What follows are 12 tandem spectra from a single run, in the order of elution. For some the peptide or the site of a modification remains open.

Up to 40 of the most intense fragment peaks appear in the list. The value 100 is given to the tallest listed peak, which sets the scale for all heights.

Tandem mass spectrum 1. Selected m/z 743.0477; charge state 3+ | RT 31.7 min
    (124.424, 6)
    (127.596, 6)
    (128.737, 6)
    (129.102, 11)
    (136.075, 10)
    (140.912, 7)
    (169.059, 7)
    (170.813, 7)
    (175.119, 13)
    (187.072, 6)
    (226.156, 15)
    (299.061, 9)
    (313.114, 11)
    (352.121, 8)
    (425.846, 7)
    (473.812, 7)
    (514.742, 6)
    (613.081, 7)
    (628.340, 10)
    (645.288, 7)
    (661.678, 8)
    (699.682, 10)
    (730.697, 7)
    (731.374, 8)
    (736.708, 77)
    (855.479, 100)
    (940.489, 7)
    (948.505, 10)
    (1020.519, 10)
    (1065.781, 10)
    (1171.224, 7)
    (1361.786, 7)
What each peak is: 855.479: y_15^2, 736.708: p-18^3, 226.156: int(PK), 175.119: y_1, 313.114: b_4-18, 1020.519: y_19^2, 628.340: y_5, 948.505: y_17^2, 940.489: y_8, 169.059: b_2-18, 187.072: b_2
Sequence: EGGSGEPKPRPPPPSQPQVER as its M+1 isotope
Match probability: 0.90
Intensity explained: 62% | Protein: Uncharacterized protein (Mp_4g11180, A0AAF6B8Q4) | Organism: Marchantia polymorpha

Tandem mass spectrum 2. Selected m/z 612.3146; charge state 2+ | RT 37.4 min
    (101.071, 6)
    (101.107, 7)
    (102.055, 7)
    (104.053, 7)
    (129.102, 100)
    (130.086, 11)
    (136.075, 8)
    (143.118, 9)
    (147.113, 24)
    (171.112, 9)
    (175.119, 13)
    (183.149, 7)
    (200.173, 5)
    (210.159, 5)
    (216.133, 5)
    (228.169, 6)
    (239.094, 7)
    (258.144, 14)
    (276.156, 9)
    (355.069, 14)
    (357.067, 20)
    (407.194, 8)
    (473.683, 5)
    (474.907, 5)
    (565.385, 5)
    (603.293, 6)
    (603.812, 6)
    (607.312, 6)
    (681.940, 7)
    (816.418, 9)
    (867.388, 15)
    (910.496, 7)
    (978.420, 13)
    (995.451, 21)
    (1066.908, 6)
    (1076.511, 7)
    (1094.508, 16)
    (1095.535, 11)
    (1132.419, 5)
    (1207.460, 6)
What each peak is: 129.102: y_1-18, 147.113: y_1, 995.451: y_8, 1094.508: y_9, 867.388: y_7, 258.144: y_2-18, 978.420: y_8-17, 130.086: y_1-17, 276.156: y_2, 816.418: b_7, 407.194: y_3, 101.107: a_1, 1076.511: b_9, 104.053: imm M, 102.055: imm E, 228.169: b_2, 101.071: imm Q, 607.312: y_5, 603.293: p-17^2, 210.159: b_2-18, 200.173: a_2
Sequence: KVQEMSIMEK as its M+1 isotope
Match probability: 0.99
Intensity explained: 66%

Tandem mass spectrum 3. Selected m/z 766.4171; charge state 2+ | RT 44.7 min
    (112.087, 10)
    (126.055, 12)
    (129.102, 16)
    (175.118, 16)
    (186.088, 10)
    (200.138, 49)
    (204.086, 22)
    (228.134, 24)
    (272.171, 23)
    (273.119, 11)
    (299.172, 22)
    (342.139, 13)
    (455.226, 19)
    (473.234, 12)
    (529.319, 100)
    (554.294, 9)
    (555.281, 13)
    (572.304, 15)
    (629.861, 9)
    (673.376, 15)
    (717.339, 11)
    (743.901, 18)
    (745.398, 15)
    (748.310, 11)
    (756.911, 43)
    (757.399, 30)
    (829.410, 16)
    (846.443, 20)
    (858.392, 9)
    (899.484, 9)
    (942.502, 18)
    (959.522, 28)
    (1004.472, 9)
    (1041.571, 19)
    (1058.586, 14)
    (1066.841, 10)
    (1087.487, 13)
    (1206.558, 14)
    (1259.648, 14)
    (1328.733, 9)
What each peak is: 529.319: y_4, 756.911: p-18^2, 757.399: p-17^2, 959.522: y_8, 272.171: y_2, 846.443: y_7, 455.226: b_5-18, 1041.571: y_9-17, 942.502: y_8-17, 175.118: y_1, 829.410: y_7-17, 745.398: y_6, 572.304: b_6, 673.376: y_12^2, 1058.586: y_9, 1259.648: b_12, 342.139: b_4-18, 555.281: b_6-17, 473.234: b_5, 273.119: b_3, 186.088: b_2, 112.087: imm R-17, 629.861: y_11^2, 1328.733: y_12-17, 554.294: b_6-18
Sequence: ANSSLVLTTDTRPR as its M+1 isotope
Match probability: 0.99
Intensity explained: 67% | Protein: RNA helicase (AXG93_1130s1780, A0A176VG96) | Organism: Marchantia polymorpha

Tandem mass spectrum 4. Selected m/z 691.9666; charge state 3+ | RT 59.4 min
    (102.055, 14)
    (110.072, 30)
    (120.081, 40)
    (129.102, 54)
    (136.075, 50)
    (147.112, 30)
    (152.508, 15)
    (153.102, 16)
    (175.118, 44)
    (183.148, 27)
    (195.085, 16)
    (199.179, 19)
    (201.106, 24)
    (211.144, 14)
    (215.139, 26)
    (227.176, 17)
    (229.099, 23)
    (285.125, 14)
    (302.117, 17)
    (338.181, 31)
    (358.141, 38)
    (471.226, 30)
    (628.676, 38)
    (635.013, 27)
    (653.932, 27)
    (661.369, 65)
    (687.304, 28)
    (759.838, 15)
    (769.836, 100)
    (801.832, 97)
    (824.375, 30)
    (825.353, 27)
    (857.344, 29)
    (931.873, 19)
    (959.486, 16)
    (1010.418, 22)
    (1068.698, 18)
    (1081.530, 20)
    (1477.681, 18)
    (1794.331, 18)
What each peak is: 769.836: y_13-64^2, 801.832: y_13^2, 136.075: imm Y, 175.118: y_1, 358.141: int(PME), 338.181: y_2, 471.226: b_4, 110.072: imm H, 824.375: y_6, 857.344: y_14-18^2, 687.304: y_5, 653.932: y_16^3, 183.148: a_2, 1010.418: y_8, 931.873: y_15^2, 302.117: int(PGM(ox)), 211.144: b_2, 102.055: imm E
Sequence: LPMEPGM(ox)YQGEHGYEYR as its M+1 isotope
Match probability: 0.70
Close rivals: LPMEP(ox)GMYQGEHGYEYR as its M+1 isotope, probability 0.20
The doubt is over which residue is modified.
Protein: COP1-interacting protein 7 (AXG93_3544s1010, A0A176VPS5) | Organism: Marchantia polymorpha

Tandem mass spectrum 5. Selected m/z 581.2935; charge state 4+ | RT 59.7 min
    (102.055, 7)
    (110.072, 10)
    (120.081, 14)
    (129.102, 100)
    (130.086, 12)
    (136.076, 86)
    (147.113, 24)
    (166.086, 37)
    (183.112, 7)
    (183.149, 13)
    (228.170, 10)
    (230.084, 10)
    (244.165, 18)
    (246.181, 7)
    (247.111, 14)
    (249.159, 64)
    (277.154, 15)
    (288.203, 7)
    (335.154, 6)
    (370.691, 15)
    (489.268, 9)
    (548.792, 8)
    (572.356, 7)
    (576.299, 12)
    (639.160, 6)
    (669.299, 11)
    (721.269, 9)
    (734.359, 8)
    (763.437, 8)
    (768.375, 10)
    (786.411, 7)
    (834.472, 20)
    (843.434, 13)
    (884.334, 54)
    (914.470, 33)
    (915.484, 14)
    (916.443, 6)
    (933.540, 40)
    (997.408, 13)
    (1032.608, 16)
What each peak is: 129.102: y_1-18, 136.076: imm Y, 147.113: y_1, 244.165: y_2, 576.299: y_6, 130.086: y_1-17, 669.299: b_6, 110.072: imm H, 768.375: b_7, 489.268: y_5, 734.359: y_8, 102.055: imm E, 335.154: b_6^2, 916.443: b_17^2
Sequence: VLHGM(ox)DVVYKVEAEGTSSGTPK as its M+2 isotope
Match probability: 0.80
Close rivals: VLH(ox)GMDVVYKVEAEGTSSGTPK as its M+2 isotope, probability 0.10
The doubt is over which residue is modified.

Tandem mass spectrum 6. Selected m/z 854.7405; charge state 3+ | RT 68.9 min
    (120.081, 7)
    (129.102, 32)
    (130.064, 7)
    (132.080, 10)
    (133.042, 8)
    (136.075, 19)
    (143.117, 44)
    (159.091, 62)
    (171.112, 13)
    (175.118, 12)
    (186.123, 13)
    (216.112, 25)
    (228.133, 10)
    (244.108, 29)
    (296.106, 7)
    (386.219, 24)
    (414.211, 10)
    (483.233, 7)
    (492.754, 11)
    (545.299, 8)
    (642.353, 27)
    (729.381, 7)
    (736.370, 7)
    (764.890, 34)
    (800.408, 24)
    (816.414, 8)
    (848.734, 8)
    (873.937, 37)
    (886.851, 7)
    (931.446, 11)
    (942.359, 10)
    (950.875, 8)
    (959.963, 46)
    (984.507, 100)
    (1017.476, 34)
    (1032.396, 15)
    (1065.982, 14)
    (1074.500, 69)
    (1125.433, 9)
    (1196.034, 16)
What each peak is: 984.507: y_10, 1074.500: y_22^2, 159.091: imm W, 959.963: y_20^2, 143.117: a_2, 873.937: y_18^2, 1017.476: y_21^2, 764.890: y_16^2, 244.108: int(GW), 642.353: y_6, 216.112: y_4-17^2, 800.408: y_17^2, 386.219: a_4, 1196.034: y_24^2, 1065.982: y_22-17^2, 171.112: b_2, 175.118: y_1, 492.754: y_10^2, 931.446: y_19^2, 228.133: b_3, 414.211: b_4, 848.734: p-17^3, 816.414: y_8, 545.299: y_5, 729.381: y_7, 736.370: y_15^2, 120.081: imm F
Sequence: GIGWNDGDFAGGNSTKPASSPPSVSR as its M+1 isotope
Match probability: 0.99
Intensity explained: 82%

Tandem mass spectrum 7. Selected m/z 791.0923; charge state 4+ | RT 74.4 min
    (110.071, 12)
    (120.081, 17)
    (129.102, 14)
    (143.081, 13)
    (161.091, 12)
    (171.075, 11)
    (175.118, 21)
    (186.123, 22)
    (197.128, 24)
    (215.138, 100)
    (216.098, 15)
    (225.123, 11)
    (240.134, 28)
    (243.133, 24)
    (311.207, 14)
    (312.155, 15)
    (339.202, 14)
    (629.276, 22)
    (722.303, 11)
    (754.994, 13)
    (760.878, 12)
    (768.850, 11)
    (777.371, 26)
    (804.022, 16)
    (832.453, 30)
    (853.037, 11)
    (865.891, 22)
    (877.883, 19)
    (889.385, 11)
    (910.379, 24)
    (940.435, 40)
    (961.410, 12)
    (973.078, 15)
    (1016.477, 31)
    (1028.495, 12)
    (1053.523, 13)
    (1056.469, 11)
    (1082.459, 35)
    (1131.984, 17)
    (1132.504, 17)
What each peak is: 215.138: a_2, 940.435: y_8, 1082.459: y_19^2, 777.371: y_7, 910.379: y_24^3, 243.133: b_2, 865.891: y_16^2, 175.118: y_1, 1131.984: y_20^2, 120.081: imm F, 804.022: y_21^3, 973.078: y_26^3, 312.155: b_3-18, 1053.523: y_9, 754.994: y_20^3, 110.071: imm H, 768.850: y_14^2, 225.123: b_2-18, 853.037: y_22^3
Sequence: EISTGDM(ox)FVC(cam)C(cam)IGHSSDGHLYSSEAVER as its M+2 isotope
Match probability: 0.90
Intensity explained: 55%

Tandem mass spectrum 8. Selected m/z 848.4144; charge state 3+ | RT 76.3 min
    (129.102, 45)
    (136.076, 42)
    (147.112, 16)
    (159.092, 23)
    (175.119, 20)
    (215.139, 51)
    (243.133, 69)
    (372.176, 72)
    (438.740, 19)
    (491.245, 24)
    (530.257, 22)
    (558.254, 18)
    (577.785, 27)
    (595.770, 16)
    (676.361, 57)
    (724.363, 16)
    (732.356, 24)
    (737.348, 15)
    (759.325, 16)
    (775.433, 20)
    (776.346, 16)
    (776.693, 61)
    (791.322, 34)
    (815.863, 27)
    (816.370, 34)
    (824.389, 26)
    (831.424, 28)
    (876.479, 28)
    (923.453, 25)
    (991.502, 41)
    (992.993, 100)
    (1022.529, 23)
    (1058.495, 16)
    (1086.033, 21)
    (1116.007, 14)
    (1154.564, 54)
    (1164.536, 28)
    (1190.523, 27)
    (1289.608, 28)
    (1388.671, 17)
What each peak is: 992.993: y_18^2, 372.176: b_3, 243.133: b_2, 676.361: y_7, 1154.564: y_11, 215.139: a_2, 129.102: y_1-18, 136.076: imm Y, 991.502: y_10, 876.479: y_9, 1289.608: b_10, 577.785: y_11^2, 1190.523: b_9, 732.356: int(PEKYDV), 491.245: y_5, 159.092: imm W, 530.257: a_4, 1086.033: y_19^2, 775.433: y_8, 438.740: y_9^2, 558.254: b_4, 1388.671: b_11, 595.770: b_9^2, 724.363: y_19^3, 147.112: y_1
Sequence: LEEWPEKYDVVYDTVGKGEGTK as its M+1 isotope
Match probability: 0.99
Intensity explained: 70% | Protein: Enoyl reductase (ER) domain-containing protein (AXG93_4620s1650, A0A176VX20) | Organism: Marchantia polymorpha

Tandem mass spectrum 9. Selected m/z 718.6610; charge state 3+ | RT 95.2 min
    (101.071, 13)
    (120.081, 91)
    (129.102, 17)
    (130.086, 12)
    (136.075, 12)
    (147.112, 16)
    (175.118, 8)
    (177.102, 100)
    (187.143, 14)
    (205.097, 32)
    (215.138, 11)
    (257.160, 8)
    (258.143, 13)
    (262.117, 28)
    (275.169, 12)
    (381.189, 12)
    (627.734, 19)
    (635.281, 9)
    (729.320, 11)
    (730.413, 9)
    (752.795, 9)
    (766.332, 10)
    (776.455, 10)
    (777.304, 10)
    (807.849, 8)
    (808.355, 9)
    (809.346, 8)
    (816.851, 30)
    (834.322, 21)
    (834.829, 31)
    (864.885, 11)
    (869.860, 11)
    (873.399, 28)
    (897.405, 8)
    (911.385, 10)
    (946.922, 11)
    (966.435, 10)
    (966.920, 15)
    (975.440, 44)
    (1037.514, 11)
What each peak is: 177.102: a_2, 120.081: imm F, 975.440: y_17^2, 205.097: b_2, 816.851: y_14^2, 873.399: y_15^2, 262.117: b_3, 129.102: y_1-18, 147.112: y_1, 966.920: y_17-17^2, 187.143: int(IT-28), 258.143: y_2-17, 101.071: imm Q, 130.086: y_1-17, 275.169: y_2, 215.138: int(IT), 946.922: y_16^2, 864.885: y_15-17^2, 966.435: y_17-18^2, 766.332: y_13^2, 808.355: y_14-17^2, 635.281: y_11^2, 730.413: y_6, 807.849: y_14-18^2, 257.160: y_2-18
Sequence: GFGFITFDSEDAVENVLQK with a calcium ion in place of two protons (+37.947 Da) (unlocalised)
Match probability: 0.90
Protein: RRM domain-containing protein (AXG93_3617s1200, A0A176WDB5) | Organism: Marchantia polymorpha

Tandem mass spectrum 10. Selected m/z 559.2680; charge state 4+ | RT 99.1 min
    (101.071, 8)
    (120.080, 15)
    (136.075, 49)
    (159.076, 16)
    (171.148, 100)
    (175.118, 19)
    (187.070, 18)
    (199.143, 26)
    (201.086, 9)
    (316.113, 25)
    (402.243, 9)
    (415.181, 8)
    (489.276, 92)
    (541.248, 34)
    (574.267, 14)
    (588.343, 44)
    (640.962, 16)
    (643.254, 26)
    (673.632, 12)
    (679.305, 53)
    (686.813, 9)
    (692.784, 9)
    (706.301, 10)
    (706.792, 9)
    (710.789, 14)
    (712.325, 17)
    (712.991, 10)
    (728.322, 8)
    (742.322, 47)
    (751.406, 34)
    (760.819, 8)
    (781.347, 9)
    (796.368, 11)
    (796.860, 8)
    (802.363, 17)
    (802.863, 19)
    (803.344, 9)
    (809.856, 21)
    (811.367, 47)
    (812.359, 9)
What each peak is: 171.148: a_2, 489.276: y_4, 136.075: imm Y, 811.367: y_13^2, 588.343: y_5, 751.406: y_6, 199.143: b_2, 316.113: int(DAE), 175.118: y_1, 802.863: y_13-18^2 isotope, 187.070: int(DA), 802.363: y_13-18^2, 159.076: int(DA-28), 120.080: imm F, 706.301: y_11^2, 201.086: int(AE), 402.243: y_3, 101.071: imm Q, 415.181: int(VDAE)
Sequence: VVDAEVPLSEMFQYVSNLR with a calcium ion in place of two protons (+37.947 Da); the site is not settled
Match probability: 0.40

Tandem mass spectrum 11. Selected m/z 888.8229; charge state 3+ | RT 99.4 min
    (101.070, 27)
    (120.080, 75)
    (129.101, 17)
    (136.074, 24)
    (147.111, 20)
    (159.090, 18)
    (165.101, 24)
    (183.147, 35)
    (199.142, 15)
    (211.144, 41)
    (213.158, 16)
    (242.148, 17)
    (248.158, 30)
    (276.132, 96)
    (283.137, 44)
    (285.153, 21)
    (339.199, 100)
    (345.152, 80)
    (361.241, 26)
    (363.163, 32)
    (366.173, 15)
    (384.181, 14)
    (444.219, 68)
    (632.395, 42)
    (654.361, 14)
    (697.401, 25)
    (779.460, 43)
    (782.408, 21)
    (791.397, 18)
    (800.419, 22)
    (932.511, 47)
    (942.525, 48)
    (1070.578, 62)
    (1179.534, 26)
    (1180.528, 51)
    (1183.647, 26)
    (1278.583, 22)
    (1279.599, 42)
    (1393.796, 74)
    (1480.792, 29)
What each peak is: 339.199: int(PIQ), 276.132: b_2, 345.152: b_3-18, 120.080: imm F, 1393.796: y_12, 444.219: b_4-18, 1070.578: y_9, 942.525: y_8, 932.511: y_17^2, 283.137: int(QPG), 779.460: y_7, 632.395: y_6, 211.144: int(PI), 183.147: int(PI-28), 363.163: b_3, 248.158: y_2, 101.070: imm Q, 361.241: y_3, 697.401: y_12^2, 136.074: imm Y, 800.419: b_7, 782.408: b_7-18, 147.111: y_1, 242.148: int(IQ), 129.101: y_1-18, 384.181: int(PGQT), 654.361: b_6-18
Sequence: FQSVPIQPGQTSPLLQYFGTLLTK as its M+1 isotope
Match probability: 0.99
Intensity explained: 78% | Protein: Clathrin heavy chain (AXG93_2402s1260, A0A176VTJ1) | Organism: Marchantia polymorpha

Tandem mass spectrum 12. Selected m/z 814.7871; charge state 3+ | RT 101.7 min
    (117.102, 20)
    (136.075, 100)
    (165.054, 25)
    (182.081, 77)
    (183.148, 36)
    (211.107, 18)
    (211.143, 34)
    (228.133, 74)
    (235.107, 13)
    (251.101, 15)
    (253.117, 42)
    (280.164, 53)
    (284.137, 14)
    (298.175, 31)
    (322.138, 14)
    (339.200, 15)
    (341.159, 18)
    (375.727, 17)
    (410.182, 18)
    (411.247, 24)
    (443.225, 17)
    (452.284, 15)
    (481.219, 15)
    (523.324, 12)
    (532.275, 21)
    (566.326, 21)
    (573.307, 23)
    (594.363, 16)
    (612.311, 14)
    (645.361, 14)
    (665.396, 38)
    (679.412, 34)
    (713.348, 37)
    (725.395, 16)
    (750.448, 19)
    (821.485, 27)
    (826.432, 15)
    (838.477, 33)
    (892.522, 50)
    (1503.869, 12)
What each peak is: 136.075: imm Y, 182.081: y_1, 228.133: b_2, 280.164: int(PIS-18), 892.522: b_10, 253.117: y_2, 713.348: y_6, 183.148: int(PL-28), 679.412: b_7, 211.143: int(PL), 298.175: int(PIS), 821.485: b_9, 532.275: int(PISYA), 566.326: b_6, 750.448: b_8, 341.159: int(PWG), 211.107: b_2-17, 251.101: int(SY), 826.432: y_7, 452.284: int(PLGAI), 339.200: int(QPL), 284.137: int(PW), 322.138: int(SYA), 612.311: int(PWGSAL), 235.107: y_2-18, 523.324: int(PLGAIA)
Sequence: VQPLGAIAAAPWGSALILPISYAY
Match probability: 0.90
Error: +1.5 ppm | Intensity explained: 74% | Protein: Glycine cleavage system P protein (AXG93_1062s1130, A0A176W5Y8) | Organism: Marchantia polymorpha

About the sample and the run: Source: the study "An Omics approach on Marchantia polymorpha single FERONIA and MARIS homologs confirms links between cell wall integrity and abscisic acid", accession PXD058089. Organism: Marchantia polymorpha. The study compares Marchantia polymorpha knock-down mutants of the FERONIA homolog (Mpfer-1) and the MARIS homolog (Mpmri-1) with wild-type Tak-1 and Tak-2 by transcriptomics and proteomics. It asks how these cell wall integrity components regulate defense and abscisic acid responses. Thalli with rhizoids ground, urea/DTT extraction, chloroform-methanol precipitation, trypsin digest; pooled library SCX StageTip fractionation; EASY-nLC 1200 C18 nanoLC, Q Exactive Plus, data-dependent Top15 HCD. The sample: run type: fraction series; material: thallus with rhizoids; pooled conditions: Tak-1, Tak-2, Mpfer-1, Mpmri-1; extract: strong cation exchange fractionation; fraction: SCX fraction 8. The digest was prepared with trypsin. Instrument and fragmentation method: Q Exactive Plus, HCD.